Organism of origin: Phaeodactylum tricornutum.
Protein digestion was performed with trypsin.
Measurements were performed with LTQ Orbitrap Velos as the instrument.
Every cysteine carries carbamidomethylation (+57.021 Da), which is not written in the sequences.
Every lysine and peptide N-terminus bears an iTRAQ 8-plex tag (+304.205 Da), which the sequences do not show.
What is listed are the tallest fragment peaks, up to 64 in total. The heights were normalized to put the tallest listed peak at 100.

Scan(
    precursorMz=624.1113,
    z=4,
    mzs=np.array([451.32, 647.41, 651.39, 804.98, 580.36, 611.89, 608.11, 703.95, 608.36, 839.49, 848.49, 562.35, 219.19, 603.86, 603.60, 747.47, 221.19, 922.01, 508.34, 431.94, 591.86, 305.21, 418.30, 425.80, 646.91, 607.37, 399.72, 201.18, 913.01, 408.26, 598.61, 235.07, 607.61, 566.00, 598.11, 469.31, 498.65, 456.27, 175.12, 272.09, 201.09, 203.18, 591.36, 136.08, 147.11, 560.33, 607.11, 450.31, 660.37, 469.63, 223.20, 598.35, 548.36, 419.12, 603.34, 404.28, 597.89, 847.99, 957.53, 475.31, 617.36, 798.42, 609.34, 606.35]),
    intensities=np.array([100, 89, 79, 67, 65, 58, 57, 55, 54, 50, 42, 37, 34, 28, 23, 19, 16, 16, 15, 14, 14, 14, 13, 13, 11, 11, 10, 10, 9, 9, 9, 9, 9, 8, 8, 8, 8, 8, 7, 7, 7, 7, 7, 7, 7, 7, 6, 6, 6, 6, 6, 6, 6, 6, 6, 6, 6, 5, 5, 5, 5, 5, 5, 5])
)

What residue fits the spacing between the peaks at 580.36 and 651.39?
The two peaks differ by 71.03; this matches alanine (A), residue mass 71.04.

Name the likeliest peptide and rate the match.
LKSWVALSDSM[Oxidation]AEK, probability 0.99

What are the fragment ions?
* 201.09 = internal AE
* 235.07 = internal SM[Oxidation]
* 305.21 = cleaved tag
* 399.72 = y4(2+)
* 418.30 = b1
* 425.80 = b2(2+)
* 451.32 = y1
* 469.31 = b3(2+)
* 562.35 = b4(2+)
* 580.36 = y2
* 608.11 = precursor-CH4SO(4+)
* 608.36 = precursor-CH4SO(4+) M+1
* 611.89 = b5(2+)
* 647.41 = b6(2+)
* 651.39 = y3
* 703.95 = b7(2+)
* 747.47 = b8(2+)
* 804.98 = b9(2+)
* 839.49 = b10-H2O(2+)
* 848.49 = b10(2+)
* 913.01 = b11-H2O(2+)
* 922.01 = b11(2+)
* 957.53 = b12(2+)

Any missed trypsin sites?
Count: 1. Location: after K2.